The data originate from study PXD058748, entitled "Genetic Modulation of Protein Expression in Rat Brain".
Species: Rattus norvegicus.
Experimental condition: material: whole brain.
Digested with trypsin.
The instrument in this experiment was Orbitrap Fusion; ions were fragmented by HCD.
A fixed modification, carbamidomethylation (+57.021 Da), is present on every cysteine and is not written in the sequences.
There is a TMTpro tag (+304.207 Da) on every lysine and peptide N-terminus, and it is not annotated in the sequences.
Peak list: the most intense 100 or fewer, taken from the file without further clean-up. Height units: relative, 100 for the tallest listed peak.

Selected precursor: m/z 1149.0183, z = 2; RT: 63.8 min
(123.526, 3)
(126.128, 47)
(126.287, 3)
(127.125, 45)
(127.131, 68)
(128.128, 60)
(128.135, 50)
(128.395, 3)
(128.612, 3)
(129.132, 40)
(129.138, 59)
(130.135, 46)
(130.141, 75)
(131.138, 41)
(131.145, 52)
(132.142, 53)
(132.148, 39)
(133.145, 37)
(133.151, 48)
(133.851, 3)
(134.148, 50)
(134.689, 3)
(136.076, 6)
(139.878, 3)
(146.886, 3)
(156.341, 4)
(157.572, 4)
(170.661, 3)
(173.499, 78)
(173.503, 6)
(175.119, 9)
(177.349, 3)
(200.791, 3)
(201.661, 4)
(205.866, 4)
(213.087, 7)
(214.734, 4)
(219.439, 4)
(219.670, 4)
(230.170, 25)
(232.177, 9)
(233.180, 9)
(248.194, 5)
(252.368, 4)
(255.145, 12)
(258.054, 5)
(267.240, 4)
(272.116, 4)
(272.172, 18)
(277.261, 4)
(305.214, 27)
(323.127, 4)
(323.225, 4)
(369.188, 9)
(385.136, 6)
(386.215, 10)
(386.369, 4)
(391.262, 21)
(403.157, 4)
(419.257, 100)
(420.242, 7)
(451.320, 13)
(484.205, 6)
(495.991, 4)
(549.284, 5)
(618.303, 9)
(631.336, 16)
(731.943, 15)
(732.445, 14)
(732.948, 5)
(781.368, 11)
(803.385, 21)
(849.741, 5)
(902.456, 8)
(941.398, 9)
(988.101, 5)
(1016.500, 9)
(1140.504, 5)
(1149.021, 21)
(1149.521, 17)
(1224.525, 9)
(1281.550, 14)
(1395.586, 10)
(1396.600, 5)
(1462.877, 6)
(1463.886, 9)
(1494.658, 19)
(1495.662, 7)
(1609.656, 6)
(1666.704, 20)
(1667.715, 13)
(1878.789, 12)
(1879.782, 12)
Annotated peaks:
y1 +R: 175.119
y2 +P: 272.172
y3 +N: 386.215
y5 +TM: 618.303
y6 +Y: 781.368
y7 +C: 941.398
y9 +PW: 1224.525
y10 +G: 1281.550
y11 +N: 1395.586
y12 +V: 1494.658
y14 +GD: 1666.704
y16 +PD: 1878.789
b1 +N: 419.257
b3 +PD: 631.336
b5 +GD: 803.385
b6 +V: 902.456
b7 +N: 1016.500
y2-NH3: 255.145
y3-NH3: 369.188
a1: 391.262
prec-NH3²⁺: 1140.504
prec²⁺: 1149.021
internal-PD: 213.087
internal-PDGD: 385.136
internal-PDGDV: 484.205
immonium Y: 136.076
tag ion: 305.214
reporter: 126.128
reporter: 127.125
reporter: 127.131
reporter: 128.128
reporter: 128.135
reporter: 129.132
reporter: 129.138
reporter: 130.135
reporter: 130.141
reporter: 131.138
reporter: 131.145
reporter: 132.142
reporter: 132.148
reporter: 133.145
reporter: 133.151
reporter: 134.148
prec²⁺+i: 1149.521
y11+i: 1396.600
y12+i: 1495.662
y14+i: 1667.715
y16+i: 1879.782
Candidates, best first: {"NPDGDVNGPWCYTMNPR": "secure"}
Modified residues: only the fixed ones
Molecular formula: C92[13C]7H146N26[15N]2O31S2
Monoisotopic mass: 2296.0326 Da
Precursor mass error: -4.6 ppm
Matched intensity: 80%
Cleavages seen: 12 of 16
Protein: Plasminogen (Plg, Q01177)
Residues: 533-549